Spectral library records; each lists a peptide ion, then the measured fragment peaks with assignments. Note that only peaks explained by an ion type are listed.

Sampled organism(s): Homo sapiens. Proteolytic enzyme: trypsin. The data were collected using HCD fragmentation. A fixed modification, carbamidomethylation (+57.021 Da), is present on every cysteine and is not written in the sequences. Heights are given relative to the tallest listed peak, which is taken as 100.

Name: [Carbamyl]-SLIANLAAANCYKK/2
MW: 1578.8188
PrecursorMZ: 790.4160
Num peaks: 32
115.086 4 internal-AA-CO
129.102 57 y1-H2O
130.086 11 y1-NH3
133.043 2 imm(C(cam))
136.075 10 imm(Y)
143.081 3 internal-AA
147.112 15 y1
157.133 3 internal-IA-CO
158.091 3 internal-AN-CO
185.128 4 internal-IA
186.086 6 internal-AN
226.118 100 b2-H2O
228.133 4 internal-NL
244.129 67 b2
275.207 6 y2
299.171 16 internal-IAN
329.218 19 a3
357.213 52 b3
428.251 18 b4
438.273 4 y3
542.287 4 b5
598.301 6 y4
638.352 4 b6-NH3
655.376 4 b6
712.342 10 y5
783.380 16 y6
854.415 22 y7
925.453 38 y8
1038.536 5 y9
1152.587 20 y10
1206.597 5 y11-NH3
1223.626 31 y11
P(correct): 0.99